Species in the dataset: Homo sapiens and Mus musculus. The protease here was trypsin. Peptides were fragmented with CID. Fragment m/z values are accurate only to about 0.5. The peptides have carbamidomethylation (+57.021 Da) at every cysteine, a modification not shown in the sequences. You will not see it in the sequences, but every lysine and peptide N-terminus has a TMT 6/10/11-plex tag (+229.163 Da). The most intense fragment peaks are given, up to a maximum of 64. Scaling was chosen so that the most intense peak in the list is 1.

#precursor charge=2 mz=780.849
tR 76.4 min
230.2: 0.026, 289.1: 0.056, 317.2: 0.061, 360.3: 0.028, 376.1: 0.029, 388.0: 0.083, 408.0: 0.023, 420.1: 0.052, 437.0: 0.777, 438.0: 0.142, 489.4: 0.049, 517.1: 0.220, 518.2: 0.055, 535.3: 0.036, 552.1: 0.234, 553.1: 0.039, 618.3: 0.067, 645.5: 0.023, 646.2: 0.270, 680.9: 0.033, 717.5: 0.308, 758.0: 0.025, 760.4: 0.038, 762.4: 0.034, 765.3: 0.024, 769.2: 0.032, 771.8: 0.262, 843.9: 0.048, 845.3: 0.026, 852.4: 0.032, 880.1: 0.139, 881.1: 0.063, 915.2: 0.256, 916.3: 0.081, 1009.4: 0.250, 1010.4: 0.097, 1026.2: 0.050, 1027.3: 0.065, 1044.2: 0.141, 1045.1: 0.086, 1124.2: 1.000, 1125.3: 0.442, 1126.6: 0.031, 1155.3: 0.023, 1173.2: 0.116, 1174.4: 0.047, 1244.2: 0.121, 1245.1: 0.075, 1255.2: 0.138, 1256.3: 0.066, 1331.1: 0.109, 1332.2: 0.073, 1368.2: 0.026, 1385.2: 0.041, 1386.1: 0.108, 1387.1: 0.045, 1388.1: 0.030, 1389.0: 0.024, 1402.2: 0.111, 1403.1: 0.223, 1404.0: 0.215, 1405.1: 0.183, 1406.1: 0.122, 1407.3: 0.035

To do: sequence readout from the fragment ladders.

In neutral form, the 2+ precursor at m/z 780.849 has a mass of 1559.683 Da.

y series, read from the C-terminus, starting from water plus a proton (19.018):
y? 437.0: +418.0 = a gap, not read here
y? 552.1: +115.1 = D
y? 915.2: +363.1 = a gap, not read here
y? 1044.2: +129.0 = E
y? 1173.2: +129.0 = E
y? 1244.2: +71.0 = A
The whole peptide (MH+) lies 316.5 above the last y ion, matching S with the terminal +229.16

Beginning at a proton (1.007), read the b ions from the N-terminus:
b2 388.0: +387.0 = maybe A + S, or G + T, after taking off the terminal +229.16; order not shown
b3 517.1: +129.1 = E
b4 646.2: +129.1 = E
b6 880.1: +233.9 = maybe A + Y, or F + S, or H + P, or M(+15.99) + S; order not shown
b7 1009.4: +129.3 = E
b8 1124.2: +114.8 = D
b9 1255.2: +131.0 = M
Final b -> MH+ less water: 287.5 = maybe M + R, or T + W; order not shown

Partial sequence: SAEE[233.9]EDM[287.5].

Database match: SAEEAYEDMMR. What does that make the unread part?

Gap 233.9 -> AY (234.100)
Gap 287.5 -> MR (287.142)
Peptide mass: 1559.680 Da (calculated).

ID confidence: 0.99
Peak identities:
437.0 y3
552.1 y4
915.2 y7
1044.2 y8
1173.2 y9
1244.2 y10
388.0 b2
517.1 b3
646.2 b4
880.1 b6
1009.4 b7
1124.2 b8
1255.2 b9
420.1 y3-NH3
1026.2 y8-H2O
1027.3 y8-NH3
1155.3 y9-H2O
289.1 a1
618.3 a4
771.8 parent-H2O++
438.0 y3 isotope
518.2 b3 isotope
553.1 y4 isotope
881.1 b6 isotope
916.3 y7 isotope
1010.4 b7 isotope
1045.1 y8 isotope
1125.3 b8 isotope
1174.4 y9 isotope
1245.1 y10 isotope
1256.3 b9 isotope